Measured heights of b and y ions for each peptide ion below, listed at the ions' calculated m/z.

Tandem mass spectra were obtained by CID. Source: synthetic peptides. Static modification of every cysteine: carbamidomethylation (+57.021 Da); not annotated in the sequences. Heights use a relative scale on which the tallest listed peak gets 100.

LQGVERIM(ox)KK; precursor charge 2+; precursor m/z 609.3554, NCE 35
242.150 | 71 [b2] / 275.208 | 29 [y2] /
299.171 | 14 [b3] / 488.784 | 57 [y8²⁺] /
527.282 | 29 [b5] / 535.327 | 29 [y4] /
536.303 | 86 [b9²⁺] / 552.813 | 43 [y9²⁺] /
691.428 | 43 [y5] / 796.468 | 29 [b7] /
820.471 | 29 [y6] / 943.503 | 71 [b8] /
976.561 | 100 [y8] / 1071.598 | 100 [b9]

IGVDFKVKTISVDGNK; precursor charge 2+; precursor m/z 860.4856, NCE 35
261.156 | 3 [y2] / 270.181 | 3 [b3] /
318.177 | 32 [y3] / 385.208 | 14 [b4] /
417.222 | 2 [y8²⁺] / 433.204 | 25 [y4] /
444.271 | 2 [b8²⁺] / 481.269 | 5 [y9²⁺] /
494.795 | 1 [b9²⁺] / 530.803 | 2 [y10²⁺] /
532.273 | 22 [y5] / 594.851 | 5 [y11²⁺] /
619.305 | 46 [y6] / 644.387 | 13 [b12²⁺] /
660.372 | 25 [b6] / 668.385 | 64 [y12²⁺] /
701.901 | 17 [b13²⁺] / 725.899 | 25 [y13²⁺] /
730.411 | 8 [b14²⁺] / 732.389 | 36 [y7] /
759.440 | 60 [b7] / 775.433 | 28 [y14²⁺] /
787.433 | 52 [b15²⁺] / 803.944 | 30 [y15²⁺] /
833.436 | 100 [y8] / 887.535 | 19 [b8] /
961.531 | 76 [y9] / 988.583 | 13 [b9] /
1060.600 | 81 [y10] / 1101.667 | 43 [b10] /
1188.695 | 45 [y11] / 1287.767 | 20 [b12] /
1335.763 | 25 [y12] / 1402.794 | 58 [b13] /
1450.790 | 3 [y13] / 1459.816 | 6 [b14] /
1573.858 | 7 [b15]

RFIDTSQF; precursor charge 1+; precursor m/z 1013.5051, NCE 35
304.177 | 2 [b2] / 417.261 | 6 [b3] /
532.288 | 100 [b4] / 633.336 | 5 [b5] /
720.367 | 6 [b6] / 848.426 | 17 [b7] /
857.404 | 1 [y7]

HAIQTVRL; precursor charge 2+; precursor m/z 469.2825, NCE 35
209.103 | 62 [b2] / 288.203 | 4 [y2] /
322.187 | 13 [b3] / 387.271 | 4 [y3] /
403.735 | 37 [b7²⁺] / 450.246 | 7 [b4] /
488.319 | 12 [y4] / 551.294 | 2 [b5] /
616.378 | 43 [y5] / 650.362 | 3 [b6] /
729.462 | 100 [y6] / 800.499 | 39 [y7]

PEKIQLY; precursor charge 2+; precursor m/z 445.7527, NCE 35
182.081 | 82 [y1] / 227.103 | 18 [b2] /
295.165 | 32 [y2] / 332.705 | 45 [y5²⁺] /
355.198 | 100 [b3] / 423.224 | 14 [y3] /
468.282 | 14 [b4] / 596.340 | 27 [b5] /
664.403 | 41 [y5] / 709.424 | 32 [b6] /
793.445 | 23 [y6]

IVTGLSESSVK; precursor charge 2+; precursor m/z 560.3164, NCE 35
213.160 | 17 [b2] / 314.207 | 5 [b3] /
333.213 | 2 [y3] / 371.229 | 2 [b4] /
420.245 | 4 [y4] / 454.240 | 19 [y9²⁺] /
484.313 | 9 [b5] / 503.774 | 1 [y10²⁺] /
549.288 | 5 [y5] / 636.320 | 22 [y6] /
700.388 | 1 [b7] / 749.404 | 5 [y7] /
787.420 | 2 [b8] / 806.425 | 15 [y8] /
907.473 | 100 [y9] / 973.520 | 1 [b10] /
1006.542 | 2 [y10]

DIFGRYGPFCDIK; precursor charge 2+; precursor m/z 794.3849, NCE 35
260.197 | 20 [y2] / 375.224 | 3 [y3] /
376.187 | 1 [b3] / 535.254 | 5 [y4] /
578.284 | 3 [y9²⁺] / 589.309 | 11 [b5] /
606.795 | 8 [y10²⁺] / 664.790 | 7 [b11²⁺] /
680.329 | 23 [y11²⁺] / 682.323 | 2 [y5] /
721.332 | 2 [b12²⁺] / 736.871 | 55 [y12²⁺] /
752.373 | 8 [b6] / 779.376 | 10 [y6] /
809.394 | 9 [b7] / 836.397 | 10 [y7] /
906.447 | 1 [b8] / 999.460 | 7 [y8] /
1053.515 | 9 [b9] / 1155.562 | 1 [y9] /
1212.583 | 6 [y10] / 1213.546 | 18 [b10] /
1328.573 | 100 [b11] / 1359.651 | 3 [y11] /
1441.657 | 17 [b12]

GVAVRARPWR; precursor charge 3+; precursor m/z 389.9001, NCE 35
157.097 | 21 [b2] / 175.119 | 17 [y1] /
228.134 | 7 [b3] / 229.629 | 2 [y3²⁺] /
307.680 | 2 [y4²⁺] / 327.203 | 2 [b4] /
343.198 | 14 [y5²⁺] / 355.725 | 38 [b7²⁺] /
361.198 | 2 [y2] / 404.251 | 5 [b8²⁺] /
421.249 | 2 [y6²⁺] / 458.251 | 43 [y3] /
470.783 | 19 [y7²⁺] / 483.304 | 33 [b5] /
506.302 | 100 [y8²⁺] / 554.341 | 14 [b6] /
555.836 | 7 [y9²⁺]